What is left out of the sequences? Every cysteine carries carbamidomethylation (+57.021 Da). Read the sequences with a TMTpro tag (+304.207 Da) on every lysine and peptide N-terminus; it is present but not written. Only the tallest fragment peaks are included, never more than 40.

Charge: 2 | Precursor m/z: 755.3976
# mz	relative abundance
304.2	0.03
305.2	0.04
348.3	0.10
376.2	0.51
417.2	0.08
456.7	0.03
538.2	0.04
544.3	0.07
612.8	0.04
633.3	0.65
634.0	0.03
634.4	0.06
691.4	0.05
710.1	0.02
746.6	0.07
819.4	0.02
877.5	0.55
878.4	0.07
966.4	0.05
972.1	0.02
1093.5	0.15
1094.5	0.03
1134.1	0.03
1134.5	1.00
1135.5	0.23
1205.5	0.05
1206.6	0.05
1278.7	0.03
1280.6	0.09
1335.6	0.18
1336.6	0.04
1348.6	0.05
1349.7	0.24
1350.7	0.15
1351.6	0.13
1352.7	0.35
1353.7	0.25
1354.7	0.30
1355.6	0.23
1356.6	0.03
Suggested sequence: APAFADSEIER (confidence 0.99)
Modified residues: only the fixed ones | Theoretical neutral mass: 1508.7796 Da | Precursor mass error: +0.7 ppm | Source protein: Zinc protease (KY5_5974, A0A291QHB9) | Position in protein: 132-142 | Neutral mass: 1508.781 Da
Annotation: 304.2 -> y2, 348.3 -> a1, 376.2 -> b1, 417.2 -> y3, 544.3 -> b3, 633.3 -> y5, 691.4 -> b4, 746.6 -> precursor-H2O++, 819.4 -> y7, 877.5 -> b6, 878.4 -> b6 M+1, 966.4 -> y8, 1093.5 -> b8, 1094.5 -> b8 M+1, 1134.5 -> y10, 1135.5 -> y10 M+1, 1206.6 -> b9, 1335.6 -> b10, 1336.6 -> b10 M+1

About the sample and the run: The sample derives from Streptomyces formicae. Biomass from SFM agar (5 days, cellophane) lysed in SDS, chloroform/methanol precipitation, trypsin digestion in SDC, TMT16plex labelling, pooled, high-pH reversed-phase fractionation, LC-MS/MS on Orbitrap Eclipse. The sample: material: whole-cell biomass; medium: SFM agar; time: 5 days growth. Digest: trypsin. MS/MS on Orbitrap Eclipse, fragmentation by CID. Fragments were measured at unit resolution, so match them within 0.5 m/z.